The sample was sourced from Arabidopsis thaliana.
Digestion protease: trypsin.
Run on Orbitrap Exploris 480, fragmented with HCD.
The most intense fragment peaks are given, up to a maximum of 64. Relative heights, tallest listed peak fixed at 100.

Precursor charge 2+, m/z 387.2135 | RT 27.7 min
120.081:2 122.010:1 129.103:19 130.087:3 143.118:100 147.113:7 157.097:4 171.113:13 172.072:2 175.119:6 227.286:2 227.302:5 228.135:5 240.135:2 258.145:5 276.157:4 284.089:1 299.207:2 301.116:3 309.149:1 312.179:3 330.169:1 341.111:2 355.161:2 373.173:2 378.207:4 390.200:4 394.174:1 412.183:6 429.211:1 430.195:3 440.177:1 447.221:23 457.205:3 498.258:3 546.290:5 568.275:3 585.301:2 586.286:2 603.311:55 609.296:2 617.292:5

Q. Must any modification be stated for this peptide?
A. None to report.

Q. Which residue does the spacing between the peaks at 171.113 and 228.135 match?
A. The two peaks differ by 57.022; this matches glycine (G), residue mass 57.021.

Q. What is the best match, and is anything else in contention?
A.
1. GIGVGNEK (90%)

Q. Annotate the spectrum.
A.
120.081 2 unknown
122.010 1 unknown
129.103 19 y_1-H2O
130.087 3 y_1-NH3
143.118 100 a_2
147.113 7 y_1
157.097 4 GV internal
171.113 13 b_2
172.072 2 GN internal
175.119 6 unknown
227.286 2 unknown
227.302 5 unknown
228.135 5 b_3
240.135 2 unknown
258.145 5 y_2-H2O
276.157 4 y_2
284.089 1 unknown
299.207 2 unknown
301.116 3 GNE internal
309.149 1 unknown
312.179 3 unknown
330.169 1 unknown
341.111 2 unknown
355.161 2 unknown
373.173 2 y_3-NH3
378.207 4 precursor-H2O^2+
390.200 4 y_3
394.174 1 unknown
412.183 6 unknown
429.211 1 y_4-H2O
430.195 3 y_4-NH3
440.177 1 unknown
447.221 23 y_4
457.205 3 unknown
498.258 3 unknown
546.290 5 y_5
568.275 3 unknown
585.301 2 y_6-H2O
586.286 2 y_6-NH3
603.311 55 y_6
609.296 2 b_7-H2O
617.292 5 unknown

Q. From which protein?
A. Autophagy-related protein 18f (ATG18F, Q9FH32), residues 312 to 319; number of other genes with the same peptide: 5.

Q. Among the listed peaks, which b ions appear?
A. b2 and b3.